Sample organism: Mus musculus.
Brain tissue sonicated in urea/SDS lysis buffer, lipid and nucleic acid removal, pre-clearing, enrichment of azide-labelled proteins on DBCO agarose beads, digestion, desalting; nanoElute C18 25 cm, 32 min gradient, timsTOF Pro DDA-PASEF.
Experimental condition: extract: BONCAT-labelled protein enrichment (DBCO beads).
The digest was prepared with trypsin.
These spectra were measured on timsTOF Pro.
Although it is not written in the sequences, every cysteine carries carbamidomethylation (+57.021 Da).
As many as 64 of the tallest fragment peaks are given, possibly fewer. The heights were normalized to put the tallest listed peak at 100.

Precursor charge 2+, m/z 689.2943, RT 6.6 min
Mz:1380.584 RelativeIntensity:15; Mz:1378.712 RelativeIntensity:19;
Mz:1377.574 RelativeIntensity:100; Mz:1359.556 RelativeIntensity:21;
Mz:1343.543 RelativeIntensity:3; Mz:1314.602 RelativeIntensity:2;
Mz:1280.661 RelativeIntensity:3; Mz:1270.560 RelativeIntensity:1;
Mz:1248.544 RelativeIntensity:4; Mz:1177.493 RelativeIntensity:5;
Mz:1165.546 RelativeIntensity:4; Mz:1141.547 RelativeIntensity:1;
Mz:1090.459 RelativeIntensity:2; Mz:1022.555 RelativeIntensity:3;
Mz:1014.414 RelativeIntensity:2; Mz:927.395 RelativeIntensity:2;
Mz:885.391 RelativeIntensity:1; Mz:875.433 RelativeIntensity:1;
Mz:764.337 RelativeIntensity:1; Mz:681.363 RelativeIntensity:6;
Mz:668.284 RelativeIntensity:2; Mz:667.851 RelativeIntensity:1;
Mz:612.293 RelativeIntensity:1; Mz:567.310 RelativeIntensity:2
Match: EASYYRDECGK
Confidence: 0.90
Alternatives: -
PTMs: only the fixed ones
Elemental formula: C57H84N16O22S
Monoisotopic mass: 1376.5667 Da
Mass error: +5.3 ppm
Matched intensity: 57%
Bonds covered: 6 of 10
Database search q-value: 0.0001
Source protein: ERC protein 2 (Erc2, Q6PH08)
Position in protein: 711-721
Species: Mus musculus
Ion assignments: 764.337 y_6, 927.395 y_7, 1014.414 b_8, 1090.459 y_8, 1177.493 y_9, 1248.544 y_10, 1377.574 precursor